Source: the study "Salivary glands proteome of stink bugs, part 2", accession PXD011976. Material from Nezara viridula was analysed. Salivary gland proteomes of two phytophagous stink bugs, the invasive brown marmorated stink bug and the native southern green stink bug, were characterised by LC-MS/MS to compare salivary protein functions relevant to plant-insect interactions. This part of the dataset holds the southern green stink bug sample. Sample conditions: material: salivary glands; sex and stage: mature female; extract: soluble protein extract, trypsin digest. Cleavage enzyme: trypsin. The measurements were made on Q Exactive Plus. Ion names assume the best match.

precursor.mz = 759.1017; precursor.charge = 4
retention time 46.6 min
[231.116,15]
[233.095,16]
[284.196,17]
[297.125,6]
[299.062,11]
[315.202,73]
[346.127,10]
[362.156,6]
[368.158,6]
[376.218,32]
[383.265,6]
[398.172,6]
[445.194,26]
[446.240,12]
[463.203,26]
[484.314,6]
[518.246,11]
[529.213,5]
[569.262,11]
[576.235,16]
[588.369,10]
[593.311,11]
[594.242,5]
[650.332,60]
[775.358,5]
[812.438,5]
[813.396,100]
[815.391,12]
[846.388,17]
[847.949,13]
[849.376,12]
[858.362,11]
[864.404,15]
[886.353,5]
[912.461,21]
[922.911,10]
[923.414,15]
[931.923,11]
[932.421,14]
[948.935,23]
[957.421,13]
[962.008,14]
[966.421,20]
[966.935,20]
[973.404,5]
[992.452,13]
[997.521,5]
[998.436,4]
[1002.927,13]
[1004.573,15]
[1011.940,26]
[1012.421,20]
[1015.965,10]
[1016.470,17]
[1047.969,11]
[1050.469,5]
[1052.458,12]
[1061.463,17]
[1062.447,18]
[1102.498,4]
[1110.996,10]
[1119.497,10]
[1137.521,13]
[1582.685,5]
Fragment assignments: 315.20: y3; 446.24: y4; 593.31: y5; 650.33: y6; 813.40: y7; 912.46: y8; 948.94: y16^2; 992.45: y17^2; 864.40: b8; 1050.47: b9; 1137.52: b10; 569.26: b10^2; 931.92: b16^2; 1011.94: b17^2; 1061.46: b18^2; 1111.00: b19^2; 775.36: b7-18; 846.39: b8-18; 1119.50: b10-18; 849.38: b15-18^2; 922.91: b16-18^2; 923.41: b16-17^2; 1002.93: b17-18^2; 1052.46: b18-18^2; 1102.50: b19-17^2; 368.16: int YGF; 932.42: b16^2+i
Shortlist: {"EGPIHC[+57.0215]VAWSPQSHEFC[+57.0215]VVYGFMPAK": "90%"}
Modifications: carbamidomethylation on C6 and carbamidomethylation on C17 | Cleavages seen: 11 of 25 | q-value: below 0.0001 | Protein: Eukaryotic translation initiation factor 2A (NEZAVI_LOCUS12015, A0A9P0MQE8) | Protein positions: 270-295 | Precursor neutral mass: 3032.378 Da